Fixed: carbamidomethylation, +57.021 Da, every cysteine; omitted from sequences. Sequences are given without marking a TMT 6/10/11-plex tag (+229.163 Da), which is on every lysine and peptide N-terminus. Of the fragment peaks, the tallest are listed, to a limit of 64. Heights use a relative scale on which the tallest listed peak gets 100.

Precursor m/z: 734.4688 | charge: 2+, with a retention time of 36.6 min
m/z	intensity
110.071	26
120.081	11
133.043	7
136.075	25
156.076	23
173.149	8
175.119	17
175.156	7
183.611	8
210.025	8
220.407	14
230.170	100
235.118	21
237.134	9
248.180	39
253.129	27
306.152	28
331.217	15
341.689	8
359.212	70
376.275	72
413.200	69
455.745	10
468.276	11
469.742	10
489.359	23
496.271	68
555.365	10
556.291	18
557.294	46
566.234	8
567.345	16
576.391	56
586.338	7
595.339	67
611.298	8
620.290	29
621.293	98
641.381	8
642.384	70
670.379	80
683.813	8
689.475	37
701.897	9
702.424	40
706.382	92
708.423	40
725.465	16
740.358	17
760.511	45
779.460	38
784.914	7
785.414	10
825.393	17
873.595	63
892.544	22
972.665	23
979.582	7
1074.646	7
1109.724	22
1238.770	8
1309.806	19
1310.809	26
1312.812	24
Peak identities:
110.071	H immonium
230.170	intact tag
237.134	internal-HV
331.217	a1
359.212	b1
376.275	y1
468.276	a2
489.359	y2
496.271	b2
555.365	y8++
567.345	a3
576.391	y3
595.339	b3
689.475	y4
708.423	b4
725.465	prec-H2O++
760.511	y5
779.460	b5
873.595	y6
892.544	b6
972.665	y7
979.582	b7
1074.646	b8-H2O
1109.724	y8
Call: EHVLALSLK - 99%
Mods: only the fixed ones | Share of listed intensity explained: 47% | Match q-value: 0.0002 | Protein match: Phosphoribosylformylglycinamidine synthase subunit PurL (purL, A0ABX6NF98) | Location: 199-207 | Taxon: Oceanidesulfovibrio marinus | Observed mass: 1466.923 Da | Stretches of unproven order: none

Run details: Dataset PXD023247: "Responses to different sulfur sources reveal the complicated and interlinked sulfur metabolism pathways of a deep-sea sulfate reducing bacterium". Biological source: Oceanidesulfovibrio marinus. Sample details: run type: fraction series; strain: CS1; material: cells. Digest: trypsin. Spectra from Q Exactive Plus, fragmentation method HCD.